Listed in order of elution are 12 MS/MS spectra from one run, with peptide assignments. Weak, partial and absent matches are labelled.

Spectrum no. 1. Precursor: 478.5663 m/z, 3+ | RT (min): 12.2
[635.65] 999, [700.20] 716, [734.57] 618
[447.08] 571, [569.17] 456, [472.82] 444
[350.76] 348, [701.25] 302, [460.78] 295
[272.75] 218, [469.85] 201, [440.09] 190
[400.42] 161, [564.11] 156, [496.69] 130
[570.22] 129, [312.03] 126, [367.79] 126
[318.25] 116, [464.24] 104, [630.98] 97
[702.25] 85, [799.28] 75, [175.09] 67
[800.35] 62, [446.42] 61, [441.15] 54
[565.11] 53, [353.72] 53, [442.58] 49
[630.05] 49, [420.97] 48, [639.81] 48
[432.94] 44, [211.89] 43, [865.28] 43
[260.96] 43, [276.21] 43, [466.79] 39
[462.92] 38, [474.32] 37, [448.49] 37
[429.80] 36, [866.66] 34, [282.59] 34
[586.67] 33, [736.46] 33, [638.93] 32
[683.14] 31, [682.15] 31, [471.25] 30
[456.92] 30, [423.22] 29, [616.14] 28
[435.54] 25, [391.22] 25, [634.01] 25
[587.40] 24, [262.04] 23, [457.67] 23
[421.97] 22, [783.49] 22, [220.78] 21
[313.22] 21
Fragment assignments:
700.20  y5
569.17  y4
472.82  precursor-H2O+++
350.76  y5++
701.25  y5 13C
440.09  y3
400.42  y6++
564.11  b3
570.22  y4 13C
312.03  y2
367.79  b5++
318.25  b4++
799.28  y6
175.09  y1
441.15  y3 13C
565.11  b3 13C
865.28  b6
Interpretation: [+229.1629]-SSC[+57.0215]AVMEQHR
Certainty: 99%
Alternative assignments: none
Modifications: a TMT 6/10/11-plex tag on the N-terminus and carbamidomethylation on C3; Molecular formula: C54[13C]4H97N18[15N]O19S2; Cleavages seen: 7 of 9; Source protein: Integrin beta-8 (Itgb8, Q0VBD0); Protein positions: 658-667; Neutral mass: 1432.677 Da

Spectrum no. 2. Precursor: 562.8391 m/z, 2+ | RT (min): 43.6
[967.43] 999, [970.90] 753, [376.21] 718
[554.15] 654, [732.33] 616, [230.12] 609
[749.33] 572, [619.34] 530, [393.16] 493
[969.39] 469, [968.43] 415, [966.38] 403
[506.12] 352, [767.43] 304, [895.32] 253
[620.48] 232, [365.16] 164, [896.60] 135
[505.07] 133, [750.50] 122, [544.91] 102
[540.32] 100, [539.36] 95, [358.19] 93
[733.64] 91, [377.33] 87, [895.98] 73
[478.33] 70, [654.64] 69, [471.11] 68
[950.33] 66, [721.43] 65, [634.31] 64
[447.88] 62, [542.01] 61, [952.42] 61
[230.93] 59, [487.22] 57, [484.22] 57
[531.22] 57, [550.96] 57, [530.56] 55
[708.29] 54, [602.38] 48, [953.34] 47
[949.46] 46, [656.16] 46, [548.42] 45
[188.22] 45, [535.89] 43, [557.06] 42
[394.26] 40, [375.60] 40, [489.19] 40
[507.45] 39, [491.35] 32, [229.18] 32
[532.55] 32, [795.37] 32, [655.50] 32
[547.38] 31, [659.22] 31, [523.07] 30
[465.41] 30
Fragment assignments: no assignments
Interpretation: unknown
Neutral mass: 1123.664 Da

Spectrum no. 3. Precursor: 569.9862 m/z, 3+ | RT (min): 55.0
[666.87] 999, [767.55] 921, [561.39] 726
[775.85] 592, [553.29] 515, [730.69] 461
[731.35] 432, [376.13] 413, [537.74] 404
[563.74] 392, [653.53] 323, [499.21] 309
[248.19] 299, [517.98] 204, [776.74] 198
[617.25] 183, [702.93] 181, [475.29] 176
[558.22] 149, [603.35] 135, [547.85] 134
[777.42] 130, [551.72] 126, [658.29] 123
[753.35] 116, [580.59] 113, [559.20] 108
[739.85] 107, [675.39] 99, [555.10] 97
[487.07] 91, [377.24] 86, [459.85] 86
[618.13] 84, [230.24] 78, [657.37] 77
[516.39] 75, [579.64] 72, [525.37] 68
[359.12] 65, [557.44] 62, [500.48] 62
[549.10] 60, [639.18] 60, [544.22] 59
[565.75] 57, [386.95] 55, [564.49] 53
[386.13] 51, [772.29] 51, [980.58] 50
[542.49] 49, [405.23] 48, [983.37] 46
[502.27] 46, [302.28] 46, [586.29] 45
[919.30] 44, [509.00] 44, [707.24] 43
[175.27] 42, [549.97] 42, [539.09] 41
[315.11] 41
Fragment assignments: no assignments
Interpretation: unidentified
Neutral mass: 1706.937 Da

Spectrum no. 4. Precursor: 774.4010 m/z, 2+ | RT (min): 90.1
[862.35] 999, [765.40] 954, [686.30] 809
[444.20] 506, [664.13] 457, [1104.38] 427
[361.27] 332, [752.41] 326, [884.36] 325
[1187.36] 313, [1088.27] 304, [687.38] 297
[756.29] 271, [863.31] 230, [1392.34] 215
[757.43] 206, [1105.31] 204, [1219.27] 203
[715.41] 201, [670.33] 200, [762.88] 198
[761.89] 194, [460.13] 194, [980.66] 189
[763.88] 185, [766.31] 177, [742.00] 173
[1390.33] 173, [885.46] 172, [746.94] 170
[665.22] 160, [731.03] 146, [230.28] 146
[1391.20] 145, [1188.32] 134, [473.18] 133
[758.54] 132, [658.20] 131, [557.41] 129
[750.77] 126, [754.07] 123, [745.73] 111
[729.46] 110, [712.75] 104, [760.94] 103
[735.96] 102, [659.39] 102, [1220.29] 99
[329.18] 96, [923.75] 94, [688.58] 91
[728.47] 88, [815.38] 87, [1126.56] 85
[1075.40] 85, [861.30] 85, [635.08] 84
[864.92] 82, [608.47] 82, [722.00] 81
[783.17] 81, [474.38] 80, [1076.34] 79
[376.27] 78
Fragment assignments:
765.40  precursor-H2O++
664.13  y5
884.36  b6
1088.27  y9
670.33  b4
460.13  b2
885.46  b6 13C
665.22  y5 13C
1126.56  b8
861.30  y7-NH3
Interpretation: [+229.1629]-TEPLVDLESC[+57.0215]R
Certainty: 45%
Alternative assignments: none
Neutral mass: 1546.787 Da

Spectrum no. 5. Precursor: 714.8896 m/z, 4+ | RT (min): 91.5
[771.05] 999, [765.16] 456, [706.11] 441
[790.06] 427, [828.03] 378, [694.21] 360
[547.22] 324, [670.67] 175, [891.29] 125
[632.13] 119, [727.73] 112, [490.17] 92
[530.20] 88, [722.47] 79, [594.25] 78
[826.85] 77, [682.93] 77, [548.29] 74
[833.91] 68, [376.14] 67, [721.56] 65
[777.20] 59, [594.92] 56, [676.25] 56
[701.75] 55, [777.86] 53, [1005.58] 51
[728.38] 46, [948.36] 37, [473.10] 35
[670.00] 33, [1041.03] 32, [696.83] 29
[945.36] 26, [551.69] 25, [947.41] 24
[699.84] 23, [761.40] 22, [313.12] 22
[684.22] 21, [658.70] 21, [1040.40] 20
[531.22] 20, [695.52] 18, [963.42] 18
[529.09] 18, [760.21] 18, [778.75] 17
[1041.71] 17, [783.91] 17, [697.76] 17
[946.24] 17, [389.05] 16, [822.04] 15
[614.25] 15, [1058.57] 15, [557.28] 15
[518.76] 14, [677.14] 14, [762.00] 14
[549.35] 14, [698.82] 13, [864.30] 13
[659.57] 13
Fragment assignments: no assignments
Interpretation: unidentified
Neutral mass: 2855.529 Da

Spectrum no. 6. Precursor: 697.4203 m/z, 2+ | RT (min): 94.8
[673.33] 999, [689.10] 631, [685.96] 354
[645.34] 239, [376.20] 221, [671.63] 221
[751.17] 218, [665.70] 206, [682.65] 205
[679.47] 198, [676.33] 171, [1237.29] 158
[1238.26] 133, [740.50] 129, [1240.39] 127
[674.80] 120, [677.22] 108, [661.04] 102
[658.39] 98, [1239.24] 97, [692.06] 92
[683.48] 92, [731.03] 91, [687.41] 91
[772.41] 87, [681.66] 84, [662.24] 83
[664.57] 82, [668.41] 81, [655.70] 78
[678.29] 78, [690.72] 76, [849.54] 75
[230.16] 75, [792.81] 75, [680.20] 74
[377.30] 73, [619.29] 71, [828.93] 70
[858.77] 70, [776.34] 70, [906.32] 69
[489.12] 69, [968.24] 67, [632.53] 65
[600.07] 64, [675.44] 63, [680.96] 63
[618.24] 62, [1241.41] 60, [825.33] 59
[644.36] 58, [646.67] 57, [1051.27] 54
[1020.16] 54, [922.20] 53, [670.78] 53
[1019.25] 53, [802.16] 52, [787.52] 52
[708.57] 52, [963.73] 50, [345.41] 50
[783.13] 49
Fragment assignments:
376.20  y1
687.41  b5-H2O
377.30  y1 13C
618.24  b4
Interpretation: [+229.1629]-DSSVSSLLK[+229.1629]
Certainty: 55%
Alternative assignments: none
Neutral mass: 1392.826 Da

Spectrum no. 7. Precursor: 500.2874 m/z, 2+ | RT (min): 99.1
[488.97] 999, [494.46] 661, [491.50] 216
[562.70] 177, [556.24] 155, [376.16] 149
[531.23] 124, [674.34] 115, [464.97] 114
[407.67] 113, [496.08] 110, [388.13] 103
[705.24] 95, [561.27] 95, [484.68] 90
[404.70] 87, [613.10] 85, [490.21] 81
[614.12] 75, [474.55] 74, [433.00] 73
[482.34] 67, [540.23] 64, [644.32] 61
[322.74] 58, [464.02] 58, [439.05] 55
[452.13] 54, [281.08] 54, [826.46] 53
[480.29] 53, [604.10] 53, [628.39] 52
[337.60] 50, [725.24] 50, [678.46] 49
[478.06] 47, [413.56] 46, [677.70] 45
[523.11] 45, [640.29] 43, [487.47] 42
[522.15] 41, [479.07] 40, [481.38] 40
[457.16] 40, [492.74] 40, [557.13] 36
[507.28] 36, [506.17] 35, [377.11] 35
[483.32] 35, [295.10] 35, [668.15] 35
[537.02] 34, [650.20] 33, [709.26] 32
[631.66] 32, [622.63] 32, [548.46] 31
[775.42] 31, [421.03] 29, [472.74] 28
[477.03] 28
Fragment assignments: no assignments
Interpretation: unknown
Neutral mass: 998.560 Da

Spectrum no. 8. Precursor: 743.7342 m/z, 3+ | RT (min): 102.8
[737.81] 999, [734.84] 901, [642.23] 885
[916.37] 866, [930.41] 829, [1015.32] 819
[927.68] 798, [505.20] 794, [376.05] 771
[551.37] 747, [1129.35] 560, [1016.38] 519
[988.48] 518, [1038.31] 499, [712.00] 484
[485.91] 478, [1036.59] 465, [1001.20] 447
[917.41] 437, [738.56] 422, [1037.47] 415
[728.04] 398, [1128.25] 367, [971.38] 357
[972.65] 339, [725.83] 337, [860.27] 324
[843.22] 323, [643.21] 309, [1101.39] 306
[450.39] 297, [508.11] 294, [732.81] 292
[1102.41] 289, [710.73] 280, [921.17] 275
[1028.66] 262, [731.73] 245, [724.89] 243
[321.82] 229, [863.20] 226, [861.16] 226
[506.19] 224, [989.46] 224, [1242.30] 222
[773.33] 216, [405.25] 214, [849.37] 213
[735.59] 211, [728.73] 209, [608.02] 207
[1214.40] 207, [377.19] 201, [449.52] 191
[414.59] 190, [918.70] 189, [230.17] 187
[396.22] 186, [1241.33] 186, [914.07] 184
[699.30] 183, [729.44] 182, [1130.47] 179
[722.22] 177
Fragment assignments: no assignments
Interpretation: no peptide assigned
Neutral mass: 2228.181 Da

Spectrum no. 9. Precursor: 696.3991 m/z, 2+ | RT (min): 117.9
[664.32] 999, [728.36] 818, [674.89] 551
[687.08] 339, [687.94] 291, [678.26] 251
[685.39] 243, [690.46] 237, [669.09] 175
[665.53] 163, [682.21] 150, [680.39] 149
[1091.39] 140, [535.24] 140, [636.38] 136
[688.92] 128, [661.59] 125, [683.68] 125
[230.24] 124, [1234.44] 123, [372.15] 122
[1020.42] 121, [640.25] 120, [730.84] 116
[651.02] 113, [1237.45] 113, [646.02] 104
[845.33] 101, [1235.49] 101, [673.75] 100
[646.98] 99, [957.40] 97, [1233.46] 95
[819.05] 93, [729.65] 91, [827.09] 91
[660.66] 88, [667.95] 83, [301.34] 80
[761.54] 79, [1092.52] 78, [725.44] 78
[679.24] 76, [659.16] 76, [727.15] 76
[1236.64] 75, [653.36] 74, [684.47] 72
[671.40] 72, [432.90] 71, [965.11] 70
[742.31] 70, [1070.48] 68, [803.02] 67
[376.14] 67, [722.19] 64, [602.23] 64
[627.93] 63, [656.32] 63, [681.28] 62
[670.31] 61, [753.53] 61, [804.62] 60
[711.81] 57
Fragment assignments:
664.32  b4
728.36  y6
687.08  precursor-H2O++
1091.39  y9
535.24  b3
372.15  b2
1020.42  y8
957.40  b7
1092.52  y9 13C
1070.48  b8
Interpretation: [+229.1629]-AAYEPPVLFR
Certainty: 85%
Alternative assignments: none
Modifications: a TMT 6/10/11-plex tag on the N-terminus; Molecular formula: C64[13C]4H103N14[15N]O16; Cleavages seen: 6 of 9; Source protein: Biogenesis of lysosome-related organelles complex 1 subunit 4 (Bloc1s4, Q8VED2); Protein positions: 192-201; Neutral mass: 1390.784 Da

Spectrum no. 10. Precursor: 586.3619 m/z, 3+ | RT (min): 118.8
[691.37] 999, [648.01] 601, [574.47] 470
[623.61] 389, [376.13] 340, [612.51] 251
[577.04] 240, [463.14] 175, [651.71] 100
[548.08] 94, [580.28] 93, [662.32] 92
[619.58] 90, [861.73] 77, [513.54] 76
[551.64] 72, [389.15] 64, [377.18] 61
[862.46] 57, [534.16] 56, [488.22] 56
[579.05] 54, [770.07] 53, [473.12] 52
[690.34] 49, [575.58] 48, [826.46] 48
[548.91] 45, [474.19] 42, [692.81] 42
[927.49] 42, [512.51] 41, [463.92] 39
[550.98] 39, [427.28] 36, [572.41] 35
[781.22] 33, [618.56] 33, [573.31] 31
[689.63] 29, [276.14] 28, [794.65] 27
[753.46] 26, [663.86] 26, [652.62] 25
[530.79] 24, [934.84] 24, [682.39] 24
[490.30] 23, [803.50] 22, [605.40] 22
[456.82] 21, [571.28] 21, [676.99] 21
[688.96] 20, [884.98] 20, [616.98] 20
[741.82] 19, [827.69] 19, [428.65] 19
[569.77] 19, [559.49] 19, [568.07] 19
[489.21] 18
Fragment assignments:
691.37  b15++
648.01  b14++
376.13  y1
612.51  b13++
577.04  b12++
463.14  y2
548.08  b11++
580.28  precursor-H2O+++
662.32  y5
377.18  y1 13C
534.16  y3
605.40  y4
Interpretation: [+229.1629]-ALVGGAVGGLAGAASK[+229.1629]
Certainty: 85%
Alternative assignments: none
Modifications: a TMT 6/10/11-plex tag on the N-terminus and a TMT 6/10/11-plex tag on K16; Molecular formula: C72[13C]8H139N19[15N]2O22; Cleavages seen: 5 of 15; Neutral mass: 1756.064 Da

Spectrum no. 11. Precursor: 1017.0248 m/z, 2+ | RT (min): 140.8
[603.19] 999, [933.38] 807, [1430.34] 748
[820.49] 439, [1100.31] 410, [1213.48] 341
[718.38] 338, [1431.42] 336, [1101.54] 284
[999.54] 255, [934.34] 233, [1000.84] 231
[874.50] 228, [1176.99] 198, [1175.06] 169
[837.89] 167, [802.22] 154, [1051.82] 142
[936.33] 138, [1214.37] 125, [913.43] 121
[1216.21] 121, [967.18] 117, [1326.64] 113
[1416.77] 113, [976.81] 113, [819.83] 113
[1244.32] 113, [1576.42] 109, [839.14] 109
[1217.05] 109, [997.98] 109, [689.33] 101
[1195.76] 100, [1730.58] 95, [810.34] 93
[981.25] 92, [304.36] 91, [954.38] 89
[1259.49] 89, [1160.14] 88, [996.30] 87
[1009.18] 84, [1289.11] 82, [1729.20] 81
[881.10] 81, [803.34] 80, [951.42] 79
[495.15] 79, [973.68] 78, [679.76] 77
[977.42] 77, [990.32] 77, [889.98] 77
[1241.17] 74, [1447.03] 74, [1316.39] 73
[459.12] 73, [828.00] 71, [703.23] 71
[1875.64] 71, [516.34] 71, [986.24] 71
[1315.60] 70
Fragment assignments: no assignments
Interpretation: no reliable match
Neutral mass: 2032.035 Da

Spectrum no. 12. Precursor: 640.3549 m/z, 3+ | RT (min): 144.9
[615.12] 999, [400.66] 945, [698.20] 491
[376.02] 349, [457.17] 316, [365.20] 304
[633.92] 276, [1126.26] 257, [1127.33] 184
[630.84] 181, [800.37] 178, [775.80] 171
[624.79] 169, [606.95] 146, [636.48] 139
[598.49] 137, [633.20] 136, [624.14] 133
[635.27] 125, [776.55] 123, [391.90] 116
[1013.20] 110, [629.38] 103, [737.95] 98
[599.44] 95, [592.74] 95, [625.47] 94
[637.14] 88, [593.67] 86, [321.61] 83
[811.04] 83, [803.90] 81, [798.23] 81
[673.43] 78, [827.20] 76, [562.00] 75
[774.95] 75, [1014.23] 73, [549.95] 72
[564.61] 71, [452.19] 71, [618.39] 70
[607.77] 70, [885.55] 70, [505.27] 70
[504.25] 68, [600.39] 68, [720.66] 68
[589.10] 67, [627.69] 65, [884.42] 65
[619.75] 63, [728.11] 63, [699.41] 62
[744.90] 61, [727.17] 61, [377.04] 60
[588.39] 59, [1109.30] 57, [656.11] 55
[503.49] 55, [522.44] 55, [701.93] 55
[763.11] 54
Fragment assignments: no assignments
Interpretation: unidentified
Neutral mass: 1918.043 Da

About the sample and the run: The study's record names Homo sapiens and Mus musculus. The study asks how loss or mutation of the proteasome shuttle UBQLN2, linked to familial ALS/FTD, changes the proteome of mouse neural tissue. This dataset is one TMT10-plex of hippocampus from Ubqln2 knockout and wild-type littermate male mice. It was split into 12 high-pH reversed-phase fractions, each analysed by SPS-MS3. Conditions of this sample: material: hippocampus; tmt channels: Ubqln2 knockout and wild type littermates mixed; method: TMT10-plex SPS-MS3, Orbitrap Fusion; fraction: 9. Protease for the digest: trypsin. Method used for fragmentation: CID. Fragment masses are of low resolution, good to about 0.5 m/z.